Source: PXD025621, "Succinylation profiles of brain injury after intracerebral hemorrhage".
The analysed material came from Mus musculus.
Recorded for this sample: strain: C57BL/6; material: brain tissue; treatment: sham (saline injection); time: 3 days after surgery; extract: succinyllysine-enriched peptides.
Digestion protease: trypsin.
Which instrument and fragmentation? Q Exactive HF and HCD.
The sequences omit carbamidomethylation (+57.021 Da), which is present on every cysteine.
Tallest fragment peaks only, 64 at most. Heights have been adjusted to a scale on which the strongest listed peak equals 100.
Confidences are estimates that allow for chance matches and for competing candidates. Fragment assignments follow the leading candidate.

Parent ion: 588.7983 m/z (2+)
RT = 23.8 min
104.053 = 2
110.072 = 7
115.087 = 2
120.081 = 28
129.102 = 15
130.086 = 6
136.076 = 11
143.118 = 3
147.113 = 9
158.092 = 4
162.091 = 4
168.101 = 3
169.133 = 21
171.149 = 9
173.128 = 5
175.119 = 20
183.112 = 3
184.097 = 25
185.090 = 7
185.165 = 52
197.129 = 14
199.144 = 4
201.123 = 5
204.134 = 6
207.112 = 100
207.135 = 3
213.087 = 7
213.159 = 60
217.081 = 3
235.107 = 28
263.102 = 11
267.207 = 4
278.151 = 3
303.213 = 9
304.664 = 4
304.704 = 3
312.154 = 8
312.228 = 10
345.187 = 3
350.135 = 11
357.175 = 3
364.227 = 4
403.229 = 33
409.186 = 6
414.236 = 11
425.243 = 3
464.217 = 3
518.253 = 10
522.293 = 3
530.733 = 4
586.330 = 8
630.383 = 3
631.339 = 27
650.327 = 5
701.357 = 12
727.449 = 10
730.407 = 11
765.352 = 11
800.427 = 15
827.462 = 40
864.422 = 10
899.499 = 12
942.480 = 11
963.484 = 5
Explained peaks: 175.119 -> y1 +R | 403.229 -> y2 +K[+100.0160] | 518.253 -> y3 +D | 631.339 -> y4 +L | 730.407 -> y5 +V | 827.462 -> y6 +P | 414.236 -> y6^2 | 942.480 -> y7 +D | 235.107 -> b2 +SF | 350.135 -> b3 +D | 158.092 -> y1-NH3 | 207.112 -> a2 | 169.133 -> PV-CO internal | 185.090 -> DP-CO internal | 197.129 -> PV internal | 213.087 -> DP internal | 263.102 -> FD internal | 312.154 -> DPV internal | 120.081 -> immonium F
Top candidate: SFDPVLDK[+100.0160]R
Est. probability: 99%
Mods: succinylation on K8; Elemental formula: C52H81N13O18; Monoisotopic mass: 1175.5823 Da; Intensity explained: 50%; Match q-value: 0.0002; From protein: Ubiquinone biosynthesis O-methyltransferase, mitochondrial (Coq3, Q8BMS4); Protein positions: 190-198; Protein's organism: Mus musculus; Neutral mass: 1175.582 Da; Order not fixed by the main ion series: S1-F2
Likely co-fragmented peptide: VLVVDQLSM[+15.9949]R [z=2] - 213.159 -> b2 | 312.228 -> b3 | 409.186 -> y3 | 650.327 -> y5 | 765.352 -> y6 | 864.422 -> y7